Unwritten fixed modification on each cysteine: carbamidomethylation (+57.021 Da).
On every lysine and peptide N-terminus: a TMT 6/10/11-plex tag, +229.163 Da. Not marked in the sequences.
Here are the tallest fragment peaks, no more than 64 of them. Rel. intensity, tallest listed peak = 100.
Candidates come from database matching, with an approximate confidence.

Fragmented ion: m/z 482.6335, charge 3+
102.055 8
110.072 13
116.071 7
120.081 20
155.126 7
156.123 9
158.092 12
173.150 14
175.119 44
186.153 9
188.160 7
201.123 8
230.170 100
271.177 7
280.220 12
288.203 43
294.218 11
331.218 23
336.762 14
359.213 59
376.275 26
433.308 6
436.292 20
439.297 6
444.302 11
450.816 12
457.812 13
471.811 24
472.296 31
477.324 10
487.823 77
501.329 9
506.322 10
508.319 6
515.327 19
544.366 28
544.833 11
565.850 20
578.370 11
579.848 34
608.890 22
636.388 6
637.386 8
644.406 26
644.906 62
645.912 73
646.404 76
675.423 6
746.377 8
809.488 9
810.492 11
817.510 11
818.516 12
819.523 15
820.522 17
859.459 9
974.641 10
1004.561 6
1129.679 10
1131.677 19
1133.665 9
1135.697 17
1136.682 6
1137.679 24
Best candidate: KIGNASELR (99%)
Modifications: only the fixed ones
Molecular formula: C57[13C]8H114N16[15N]2O18
Calculated monoisotopic mass: 1444.8768 Da
Precursor error: +1.3 ppm
Matched intensity: 28%
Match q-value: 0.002
Protein: Serine/threonine-protein kinase 17B (Stk17b, Q91XS8)
Protein's organism: Rattus norvegicus
Residues the ladder does not order: G3-N4
Fragment ions: 175.119 (y1) | 288.203 (y2) | 746.377 (y7) | 859.459 (y8) | 294.218 (b1++) | 436.292 (b4++) | 471.811 (b5++) | 515.327 (b6++) | 579.848 (b7++) | 636.388 (b8++) | 158.092 (y1-NH3) | 271.177 (y2-NH3) | 506.322 (b6-H2O++) | 102.055 (Imm-E) | 230.170 (intact tag)

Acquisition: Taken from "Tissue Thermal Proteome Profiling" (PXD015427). The sample was obtained from Rattus norvegicus. Cleavage enzyme: trypsin. Tandem mass spectra were obtained on Q Exactive by means of HCD fragmentation.